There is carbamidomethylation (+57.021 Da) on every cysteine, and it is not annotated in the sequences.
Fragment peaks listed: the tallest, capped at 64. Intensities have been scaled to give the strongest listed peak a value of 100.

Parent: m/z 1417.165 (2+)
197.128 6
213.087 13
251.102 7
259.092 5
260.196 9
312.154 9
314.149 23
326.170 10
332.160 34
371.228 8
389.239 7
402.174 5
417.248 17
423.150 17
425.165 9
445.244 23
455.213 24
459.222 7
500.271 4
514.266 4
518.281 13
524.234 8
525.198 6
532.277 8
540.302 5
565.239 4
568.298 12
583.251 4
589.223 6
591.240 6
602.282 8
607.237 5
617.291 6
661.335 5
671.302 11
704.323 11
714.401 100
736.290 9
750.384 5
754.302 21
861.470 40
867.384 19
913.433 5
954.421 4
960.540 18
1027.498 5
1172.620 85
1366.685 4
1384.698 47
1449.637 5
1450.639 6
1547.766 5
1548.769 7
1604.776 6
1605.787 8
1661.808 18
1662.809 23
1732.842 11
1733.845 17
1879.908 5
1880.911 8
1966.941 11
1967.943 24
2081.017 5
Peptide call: YSGDPSFISFAGGYPDPDVFPVEELK, probability 0.99
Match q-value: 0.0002 | From protein: Aminotransferase, class I (COPRO5265_0556, B5Y814) | Residues: 25-50 | Species: Coprothermobacter proteolyticus
Peaks accounted for:
y6: 714.401
y10: 1172.620
y12: 1384.698
y7: 861.470
internal PSF: 332.160
internal PVEE: 455.213
y18 isotope: 1967.943
y15 isotope: 1662.809
internal PSFI: 445.244
internal PSF-18: 314.149
b7: 754.302
b8: 867.384
y8: 960.540
y15: 1661.808
y16 isotope: 1733.845
b4: 423.150
y4: 518.281
internal DP: 213.087
internal PVEEL: 568.298
internal PDPDVF: 671.302
y18: 1966.941
y16: 1732.842
internal PVE: 326.170
b7-18: 736.290
internal PDPD: 425.165
y2: 260.196
internal PDV: 312.154
y14 isotope: 1605.787
internal PDPDV: 524.234
y3-18: 371.228
y17 isotope: 1880.911
internal PSFIS: 532.277
internal PDVF: 459.222
y13 isotope: 1548.769
y3: 389.239
b2: 251.102
b14 isotope: 1450.639
y14: 1604.776
internal PV: 197.128
b6-18: 589.223
b14: 1449.637
y17: 1879.908
y13: 1547.766
internal EE: 259.092
b6: 607.237
y12-18: 1366.685
y4-18: 500.271
b9: 954.421

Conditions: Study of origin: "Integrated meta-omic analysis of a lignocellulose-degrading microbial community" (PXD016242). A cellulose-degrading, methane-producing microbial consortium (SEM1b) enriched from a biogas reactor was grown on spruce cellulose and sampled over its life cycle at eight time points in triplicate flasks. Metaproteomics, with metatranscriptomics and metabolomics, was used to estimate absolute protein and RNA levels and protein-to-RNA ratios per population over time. The sample: organism: SEM1b microbial consortium (Ruminiclostridium thermocellum, Coprothermobacter proteolyticus, Methanothermobacter thermautotrophicus and others); material: cells from culture; medium: spruce cellulose medium; time: 18 h. Enzyme used for proteolysis: trypsin. Precursors were fragmented using HCD; instrument: Q Exactive.